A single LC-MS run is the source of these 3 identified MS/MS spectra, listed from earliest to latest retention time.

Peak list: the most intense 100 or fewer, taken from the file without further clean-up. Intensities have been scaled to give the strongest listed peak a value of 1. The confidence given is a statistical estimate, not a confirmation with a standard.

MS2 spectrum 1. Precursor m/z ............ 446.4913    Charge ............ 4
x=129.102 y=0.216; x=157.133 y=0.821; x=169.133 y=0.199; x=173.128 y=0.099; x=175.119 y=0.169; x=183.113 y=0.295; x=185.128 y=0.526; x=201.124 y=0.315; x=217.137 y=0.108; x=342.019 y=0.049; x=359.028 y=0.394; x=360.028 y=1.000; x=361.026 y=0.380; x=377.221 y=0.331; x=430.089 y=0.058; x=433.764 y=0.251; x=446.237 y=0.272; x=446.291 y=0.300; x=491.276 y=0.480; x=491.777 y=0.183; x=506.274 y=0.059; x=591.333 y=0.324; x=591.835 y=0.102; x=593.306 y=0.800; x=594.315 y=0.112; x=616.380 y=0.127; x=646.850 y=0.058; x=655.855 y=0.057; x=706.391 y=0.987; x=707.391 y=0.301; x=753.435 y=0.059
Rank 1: EVLMESIDIHELKAR, probability 99%
Chemical formula: C77H131N21O25S
Neutral mass: 1781.936 Da
Fragment ions: 175.119: y1; 201.124: a2; 377.221: y6(2+); 433.764: y7(2+); 491.276: y8(2+); 491.777: y8(2+) isotope; 591.333: y10(2+); 591.835: y10(2+) isotope; 616.380: y5; 646.850: y11-H2O(2+); 655.855: y11(2+); 753.435: y6

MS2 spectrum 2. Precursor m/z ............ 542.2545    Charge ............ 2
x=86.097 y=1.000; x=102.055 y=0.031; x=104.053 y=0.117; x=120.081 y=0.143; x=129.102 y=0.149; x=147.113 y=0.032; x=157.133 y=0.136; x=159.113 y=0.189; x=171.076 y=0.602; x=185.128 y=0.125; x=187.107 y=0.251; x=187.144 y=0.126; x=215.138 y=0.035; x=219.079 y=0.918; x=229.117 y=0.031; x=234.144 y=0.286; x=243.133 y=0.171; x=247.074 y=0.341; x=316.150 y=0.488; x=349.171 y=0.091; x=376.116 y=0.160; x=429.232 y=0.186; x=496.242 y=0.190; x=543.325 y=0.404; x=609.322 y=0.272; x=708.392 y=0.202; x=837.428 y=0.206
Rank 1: DMEVLFDSK, probability 99%
Chemical formula: C47H74N10O17S
Neutral mass: 1082.494 Da
Fragment ions: 86.097: Imm-L/I; 102.055: Imm-E; 104.053: Imm-M; 120.081: Imm-F; 129.102: y1-H2O; 147.113: y1; 219.079: a2; 229.117: internal EV; 234.144: y2; 247.074: b2; 349.171: y3; 376.116: b3; 496.242: y4; 609.322: y5; 708.392: y6; 837.428: y7

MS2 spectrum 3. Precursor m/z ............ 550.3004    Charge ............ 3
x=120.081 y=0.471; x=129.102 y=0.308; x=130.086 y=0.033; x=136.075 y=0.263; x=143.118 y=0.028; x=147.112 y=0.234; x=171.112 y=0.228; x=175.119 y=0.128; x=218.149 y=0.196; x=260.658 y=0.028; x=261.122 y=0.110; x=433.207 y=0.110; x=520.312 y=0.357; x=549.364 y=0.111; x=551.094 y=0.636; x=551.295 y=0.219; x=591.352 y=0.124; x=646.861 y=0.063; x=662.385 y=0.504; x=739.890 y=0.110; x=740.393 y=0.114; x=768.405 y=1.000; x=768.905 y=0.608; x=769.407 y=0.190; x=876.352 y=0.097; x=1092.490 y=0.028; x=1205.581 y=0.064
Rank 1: IGADSDRLFTELLAK, probability 90%
Chemical formula: C73H121N19O24
Neutral mass: 1647.879 Da
Fragment ions: 120.081: Imm-F; 129.102: y1-H2O; 130.086: y1-NH3; 143.118: a2; 147.112: y1; 171.112: b2; 218.149: y2; 646.861: y11(2+); 739.890: y13(2+); 740.393: y13(2+) isotope; 768.405: y14(2+); 768.905: y14(2+) isotope; 769.407: y14(2+) 2nd isotope; 1205.581: b11
Apparently also in the isolation window: LGFDVNDDIAAPYIK, 3+, precursor 550.95. Ions: 433.207: b4; 520.312: y4; 591.352: y5; 662.385: y6

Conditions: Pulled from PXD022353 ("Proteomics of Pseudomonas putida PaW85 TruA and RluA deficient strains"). The sample was taken from Pseudomonas putida KT2440. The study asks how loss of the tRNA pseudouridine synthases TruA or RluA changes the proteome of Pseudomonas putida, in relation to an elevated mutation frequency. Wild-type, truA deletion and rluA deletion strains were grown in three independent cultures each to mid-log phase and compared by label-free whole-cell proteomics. Experimental condition: strain: PaW85 (KT2440 isogenic); material: whole cells; genotype: truA deletion; medium: M9 glucose + casamino acids; time: mid-log phase. enzyme=trypsin. Mass spectrometer used: LTQ Orbitrap XL.